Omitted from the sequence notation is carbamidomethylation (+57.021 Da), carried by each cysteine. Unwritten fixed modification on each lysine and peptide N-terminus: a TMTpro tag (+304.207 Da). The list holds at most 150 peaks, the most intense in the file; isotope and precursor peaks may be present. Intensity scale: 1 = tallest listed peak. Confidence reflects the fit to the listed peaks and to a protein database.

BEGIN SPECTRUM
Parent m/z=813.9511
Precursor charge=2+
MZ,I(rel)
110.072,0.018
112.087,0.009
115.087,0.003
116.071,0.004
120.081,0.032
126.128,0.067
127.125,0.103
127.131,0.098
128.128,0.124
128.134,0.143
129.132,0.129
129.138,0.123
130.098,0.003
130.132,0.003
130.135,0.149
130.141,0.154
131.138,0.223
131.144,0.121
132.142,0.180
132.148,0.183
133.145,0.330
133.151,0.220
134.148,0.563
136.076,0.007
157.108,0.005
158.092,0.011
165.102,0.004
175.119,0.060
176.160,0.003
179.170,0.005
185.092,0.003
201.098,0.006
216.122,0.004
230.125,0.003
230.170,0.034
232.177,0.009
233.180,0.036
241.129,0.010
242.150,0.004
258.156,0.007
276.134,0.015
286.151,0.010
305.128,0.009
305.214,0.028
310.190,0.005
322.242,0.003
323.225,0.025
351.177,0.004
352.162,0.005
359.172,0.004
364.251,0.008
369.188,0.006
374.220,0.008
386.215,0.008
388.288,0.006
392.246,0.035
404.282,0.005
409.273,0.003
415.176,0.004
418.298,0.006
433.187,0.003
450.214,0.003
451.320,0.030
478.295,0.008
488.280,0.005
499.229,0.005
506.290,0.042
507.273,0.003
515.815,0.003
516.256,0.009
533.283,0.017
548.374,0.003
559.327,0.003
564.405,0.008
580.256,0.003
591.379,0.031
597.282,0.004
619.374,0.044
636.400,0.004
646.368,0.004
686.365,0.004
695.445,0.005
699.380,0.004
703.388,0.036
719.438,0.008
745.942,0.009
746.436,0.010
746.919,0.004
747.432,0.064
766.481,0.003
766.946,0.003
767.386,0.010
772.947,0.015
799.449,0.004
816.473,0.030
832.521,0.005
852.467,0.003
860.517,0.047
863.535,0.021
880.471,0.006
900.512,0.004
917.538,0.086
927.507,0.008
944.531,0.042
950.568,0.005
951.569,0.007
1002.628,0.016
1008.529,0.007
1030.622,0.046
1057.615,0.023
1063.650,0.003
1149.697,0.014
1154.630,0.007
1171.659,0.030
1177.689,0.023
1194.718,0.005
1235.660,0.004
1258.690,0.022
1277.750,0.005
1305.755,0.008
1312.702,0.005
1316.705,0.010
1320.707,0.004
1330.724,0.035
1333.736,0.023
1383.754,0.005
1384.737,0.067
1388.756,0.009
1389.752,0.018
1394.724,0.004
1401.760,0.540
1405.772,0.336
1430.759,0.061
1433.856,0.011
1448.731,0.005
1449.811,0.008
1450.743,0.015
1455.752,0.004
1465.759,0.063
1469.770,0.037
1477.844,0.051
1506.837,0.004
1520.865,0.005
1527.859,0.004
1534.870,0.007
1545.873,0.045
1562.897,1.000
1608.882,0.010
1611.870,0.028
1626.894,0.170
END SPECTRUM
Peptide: SNIQLGIFQM[Oxidation]R, 90%
Mods: oxidation on M10; Elemental formula: C65[13C]7H120N18[15N]2O20S; Calculated monoisotopic mass: 1625.8884 Da; Precursor error: -0.5 ppm; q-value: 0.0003; Protein: Complement component C9 (C9, A0A9F2R919); Position in protein: 261-271; Organism: Python bivittatus; Measured neutral mass: 1625.888 Da
Peaks accounted for: 175.119 = y1; 450.214 = y3; 597.282 = y4; 767.386 = y6; 880.471 = y7; 1008.529 = y8; 1235.660 = y10; 392.246 = b1; 506.290 = b2; 619.374 = b3; 747.432 = b4; 860.517 = b5; 917.538 = b6; 1030.622 = b7; 1177.689 = b8; 1305.755 = b9; 157.108 = y1-H2O; 158.092 = y1-NH3; 258.156 = y2-CH4SO; 305.128 = y2-NH3; 386.215 = y3-CH4SO; 433.187 = y3-NH3; 533.283 = y4-CH4SO; 580.256 = y4-NH3; 646.368 = y5-CH4SO; 703.388 = y6-CH4SO; 816.473 = y7-CH4SO; 944.531 = y8-CH4SO; 1057.615 = y9-CH4SO; 1171.659 = y10-CH4SO; 488.280 = b2-H2O; 900.512 = b6-NH3; 364.251 = a1; 478.295 = a2; 591.379 = a3; 719.438 = a4; 832.521 = a5; 1002.628 = a7; 1149.697 = a8; 1277.750 = a9; 1626.894 = prec; 112.087 = R-NH3 immonium; 120.081 = F immonium; 305.214 = tag ion; 126.128 = reporter ion; 127.125 = reporter ion; 127.131 = reporter ion; 128.128 = reporter ion; 128.134 = reporter ion; 129.132 = reporter ion; 129.138 = reporter ion; 130.132 = reporter ion; 130.135 = reporter ion; 130.141 = reporter ion; 131.138 = reporter ion; 131.144 = reporter ion; 132.142 = reporter ion; 132.148 = reporter ion; 133.145 = reporter ion; 133.151 = reporter ion; 134.148 = reporter ion

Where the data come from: The sample comes from Python bivittatus. Proteolytic enzyme: trypsin. The instrument used was Q Exactive HF-X. Where isotope peaks gave a fragment's charge, it was converted to its singly charged m/z.